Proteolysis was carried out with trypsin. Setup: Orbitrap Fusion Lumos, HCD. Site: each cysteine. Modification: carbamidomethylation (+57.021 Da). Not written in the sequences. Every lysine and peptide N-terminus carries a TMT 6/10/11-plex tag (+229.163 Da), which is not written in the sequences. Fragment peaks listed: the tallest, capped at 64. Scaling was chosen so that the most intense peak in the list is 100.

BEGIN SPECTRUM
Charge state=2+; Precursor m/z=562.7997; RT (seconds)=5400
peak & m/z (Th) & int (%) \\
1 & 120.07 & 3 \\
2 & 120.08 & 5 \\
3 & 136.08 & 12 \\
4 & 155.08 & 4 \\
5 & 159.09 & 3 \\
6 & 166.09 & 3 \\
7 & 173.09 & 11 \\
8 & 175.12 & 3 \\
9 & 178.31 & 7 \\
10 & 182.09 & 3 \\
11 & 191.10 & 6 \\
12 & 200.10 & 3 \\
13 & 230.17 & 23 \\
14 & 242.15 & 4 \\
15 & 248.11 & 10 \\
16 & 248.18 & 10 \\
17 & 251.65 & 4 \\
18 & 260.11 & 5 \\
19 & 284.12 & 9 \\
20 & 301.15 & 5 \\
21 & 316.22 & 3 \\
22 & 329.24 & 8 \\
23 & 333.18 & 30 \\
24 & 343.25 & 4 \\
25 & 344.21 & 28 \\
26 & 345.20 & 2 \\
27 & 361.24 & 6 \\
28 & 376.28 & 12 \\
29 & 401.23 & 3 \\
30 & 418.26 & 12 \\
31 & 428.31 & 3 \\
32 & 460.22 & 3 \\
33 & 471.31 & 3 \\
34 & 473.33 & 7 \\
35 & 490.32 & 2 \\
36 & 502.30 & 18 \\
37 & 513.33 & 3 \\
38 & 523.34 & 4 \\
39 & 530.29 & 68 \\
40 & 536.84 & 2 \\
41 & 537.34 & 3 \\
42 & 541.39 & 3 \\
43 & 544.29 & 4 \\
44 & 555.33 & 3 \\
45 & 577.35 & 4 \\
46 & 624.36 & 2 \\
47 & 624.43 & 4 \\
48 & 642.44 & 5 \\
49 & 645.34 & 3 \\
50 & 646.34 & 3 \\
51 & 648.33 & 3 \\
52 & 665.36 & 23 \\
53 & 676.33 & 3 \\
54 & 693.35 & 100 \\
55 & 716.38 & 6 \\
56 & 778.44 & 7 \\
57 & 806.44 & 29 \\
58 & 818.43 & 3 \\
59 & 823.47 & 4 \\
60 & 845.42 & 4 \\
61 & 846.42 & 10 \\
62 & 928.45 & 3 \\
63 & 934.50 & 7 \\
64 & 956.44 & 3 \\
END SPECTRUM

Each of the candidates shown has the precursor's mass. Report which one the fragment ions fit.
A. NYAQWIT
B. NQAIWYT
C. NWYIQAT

Pick C, NWYIQAT. Counting the matched b and y ions gives 2 for A, 2 for B and 7 for C.

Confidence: secure
Explained peaks: 693.35 = b3, 530.29 = b2, 806.44 = b4, 344.21 = b1, 665.36 = a3, 230.17 = tag ion, 502.30 = a2, 136.08 = imm. Y, 173.09 = y2-H2O, 934.50 = b5, 778.44 = a4, 191.10 = y2, 301.15 = y3-H2O, 242.15 = int IQ, 316.22 = a1, 200.10 = int QA, 120.07 = y1, 159.09 = imm. W, 676.33 = b3-NH3